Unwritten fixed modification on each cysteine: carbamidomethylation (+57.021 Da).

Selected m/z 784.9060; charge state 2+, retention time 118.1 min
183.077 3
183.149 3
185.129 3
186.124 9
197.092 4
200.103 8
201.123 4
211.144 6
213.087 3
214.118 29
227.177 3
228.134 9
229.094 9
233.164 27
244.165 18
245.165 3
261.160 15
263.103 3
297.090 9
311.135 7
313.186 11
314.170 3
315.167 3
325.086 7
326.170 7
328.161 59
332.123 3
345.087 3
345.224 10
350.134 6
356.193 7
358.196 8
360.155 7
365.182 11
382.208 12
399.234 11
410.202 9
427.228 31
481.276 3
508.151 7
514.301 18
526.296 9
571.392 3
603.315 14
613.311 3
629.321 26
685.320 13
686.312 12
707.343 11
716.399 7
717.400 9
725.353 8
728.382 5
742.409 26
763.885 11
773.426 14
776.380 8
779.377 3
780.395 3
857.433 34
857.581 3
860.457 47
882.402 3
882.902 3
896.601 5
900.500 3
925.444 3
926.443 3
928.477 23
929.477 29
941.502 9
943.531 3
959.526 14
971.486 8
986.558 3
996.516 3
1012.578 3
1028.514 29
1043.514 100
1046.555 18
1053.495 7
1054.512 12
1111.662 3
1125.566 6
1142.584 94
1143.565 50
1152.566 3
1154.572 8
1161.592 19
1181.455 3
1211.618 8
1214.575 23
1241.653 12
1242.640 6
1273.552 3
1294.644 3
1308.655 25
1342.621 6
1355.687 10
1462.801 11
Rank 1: VNNVVWDLDRPLE (very strong)
Molecular formula: C70H109N19O22; Monoisotopic mass: 1567.7995 Da; Precursor error: -1.3 ppm; Bond coverage: 10 of 12; Source protein: Threonine--tRNA ligase 1, cytoplasmic (TARS1, P26639); Protein positions: 122-134; Protein's organism: Homo sapiens; Observed mass: 1567.797 Da; Order taken from the database: V1-N2, L12-E13
Peak assignments: 183.149 [internal PL-CO] | 186.124 [a2] | 197.092 [b2-NH3] | 211.144 [internal PL] | 214.118 [b2] | 229.094 [internal NN] | 311.135 [b3-NH3] | 313.186 [internal NVV] | 328.161 [b3] | 358.196 [y3] | 399.234 [a4] | 410.202 [b4-NH3] | 427.228 [b4] | 514.301 [y4] | 526.296 [b5] | 629.321 [y5] | 742.409 [y6] | 857.433 [y7] | 1043.514 [y8] | 1125.566 [y9-NH3] | 1142.584 [y9] | 1211.618 [b10] | 1241.653 [y10] | 1308.655 [b11] | 1355.687 [y11]

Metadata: The sample analysed here came from Homo sapiens. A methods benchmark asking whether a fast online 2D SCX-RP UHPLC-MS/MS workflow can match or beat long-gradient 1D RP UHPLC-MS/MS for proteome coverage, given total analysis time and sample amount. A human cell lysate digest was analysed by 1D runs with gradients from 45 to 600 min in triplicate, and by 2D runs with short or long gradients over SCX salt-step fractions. Fragmentation | HCD.